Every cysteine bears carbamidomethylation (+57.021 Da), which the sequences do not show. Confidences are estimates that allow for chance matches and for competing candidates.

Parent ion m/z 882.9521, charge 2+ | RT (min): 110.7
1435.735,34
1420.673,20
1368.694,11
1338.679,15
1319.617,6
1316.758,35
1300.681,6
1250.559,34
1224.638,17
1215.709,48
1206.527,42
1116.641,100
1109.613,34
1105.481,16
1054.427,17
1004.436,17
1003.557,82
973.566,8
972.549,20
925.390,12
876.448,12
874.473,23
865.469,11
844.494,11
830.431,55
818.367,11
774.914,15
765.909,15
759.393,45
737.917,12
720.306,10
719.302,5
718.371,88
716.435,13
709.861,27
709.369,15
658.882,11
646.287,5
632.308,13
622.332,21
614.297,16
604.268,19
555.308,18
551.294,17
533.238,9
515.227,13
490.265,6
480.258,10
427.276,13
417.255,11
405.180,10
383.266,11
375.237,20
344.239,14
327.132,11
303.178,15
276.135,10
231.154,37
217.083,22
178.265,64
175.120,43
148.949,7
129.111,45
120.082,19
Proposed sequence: TDLPGGN[Deamidated]HQQLLDSIR [0.99]
Modified residues: deamidation on N7 | Molecular formula: C74H121N23O27 | Theoretical neutral mass: 1763.8802 Da | Error: +5.3 ppm | Explained intensity: 29% | Backbone bonds with an ion: 11 of 15 | Source protein: Hydrolase protein (RHE_CH03013, Q2K5V6) | Location: 164-179 | Organism: Rhizobium etli | Precursor neutral mass: 1763.890 Da | Order not fixed by the main ion series: T1-D2, S14-I15
Matched peaks:
175.120  y1
217.083  b2
327.132  internal PGGN[Deamidated]
375.237  y3
490.265  y4
555.308  y9^2
709.369  y13-H2O^2
709.861  y13-NH3^2
716.435  y6
718.371  y13^2
765.909  y14-H2O^2
774.914  y14^2
844.494  y7
972.549  y8
1109.613  y9
1224.638  y10
1338.679  y12
1435.735  y13

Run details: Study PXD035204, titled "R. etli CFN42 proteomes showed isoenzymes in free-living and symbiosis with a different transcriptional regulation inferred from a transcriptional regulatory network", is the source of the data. Sample origin: Rhizobium etli CFN 42. Cleaved with trypsin. Peptides were fragmented with HCD and the spectra were recorded on LTQ.